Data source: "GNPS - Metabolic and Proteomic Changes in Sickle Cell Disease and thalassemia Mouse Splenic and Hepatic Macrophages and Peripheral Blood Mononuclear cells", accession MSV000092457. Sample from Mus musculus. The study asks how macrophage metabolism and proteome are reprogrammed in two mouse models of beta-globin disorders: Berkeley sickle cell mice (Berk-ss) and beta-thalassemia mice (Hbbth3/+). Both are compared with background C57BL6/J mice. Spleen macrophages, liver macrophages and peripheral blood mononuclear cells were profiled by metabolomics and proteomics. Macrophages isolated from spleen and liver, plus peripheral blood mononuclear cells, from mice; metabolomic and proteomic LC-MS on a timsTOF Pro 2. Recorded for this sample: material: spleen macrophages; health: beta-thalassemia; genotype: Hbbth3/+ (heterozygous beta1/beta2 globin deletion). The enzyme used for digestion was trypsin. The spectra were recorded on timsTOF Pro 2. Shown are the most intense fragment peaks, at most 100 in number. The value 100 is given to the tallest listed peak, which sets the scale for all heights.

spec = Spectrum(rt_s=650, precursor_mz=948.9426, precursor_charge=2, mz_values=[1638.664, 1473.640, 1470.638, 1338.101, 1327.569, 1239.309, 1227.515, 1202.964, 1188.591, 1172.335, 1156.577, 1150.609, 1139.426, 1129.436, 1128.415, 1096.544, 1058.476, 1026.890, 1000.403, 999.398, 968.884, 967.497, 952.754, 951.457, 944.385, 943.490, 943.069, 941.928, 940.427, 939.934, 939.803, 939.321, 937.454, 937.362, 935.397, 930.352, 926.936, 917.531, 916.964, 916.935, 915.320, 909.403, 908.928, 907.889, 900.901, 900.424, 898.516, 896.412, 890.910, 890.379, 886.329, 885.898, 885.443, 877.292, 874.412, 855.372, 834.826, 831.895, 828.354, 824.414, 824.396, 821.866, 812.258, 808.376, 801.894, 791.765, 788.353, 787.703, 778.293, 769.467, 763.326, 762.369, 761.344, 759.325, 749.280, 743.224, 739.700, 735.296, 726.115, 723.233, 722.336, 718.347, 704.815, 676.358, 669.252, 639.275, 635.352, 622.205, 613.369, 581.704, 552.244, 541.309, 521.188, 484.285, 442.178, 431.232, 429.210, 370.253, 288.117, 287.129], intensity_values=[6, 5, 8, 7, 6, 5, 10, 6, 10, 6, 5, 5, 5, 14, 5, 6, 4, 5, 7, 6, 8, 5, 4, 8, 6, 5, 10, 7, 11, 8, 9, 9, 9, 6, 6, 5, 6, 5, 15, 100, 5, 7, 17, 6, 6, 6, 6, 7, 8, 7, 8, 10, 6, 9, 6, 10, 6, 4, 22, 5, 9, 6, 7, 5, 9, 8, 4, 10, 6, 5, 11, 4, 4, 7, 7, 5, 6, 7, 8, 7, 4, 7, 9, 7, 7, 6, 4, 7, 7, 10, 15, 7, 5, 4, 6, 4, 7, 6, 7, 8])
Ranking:
1. KIQGGSVVEM(ox)QGDEM(ox)TR - highly likely, 90%
Modified residues: oxidation on M10 and oxidation on M15
Precursor mass error: -0.6 ppm
Matched intensity: 16%
Cleavages seen: 8 of 16
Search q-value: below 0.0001
Protein match: Isocitrate dehydrogenase [NADP] cytoplasmic (Idh1, O88844)
Species: Mus musculus
Neutral mass: 1895.871 Da
Fragment ions:
552.244,y(4)+
999.398,y(8)+
1128.415,y(9)+
1227.515,y(10)+
1470.638,y(13)+
828.354,y(15)++
370.253,b(3)+
484.285,b(5)+
769.467,b(8)+
898.516,b(9)+
935.397,y(8)-CH4SO+
1638.664,y(15)-NH3+
1156.577,b(11)-NH3+
939.934,parent-H2O++
940.427,parent-NH3++
1000.403,y(8)+ iso1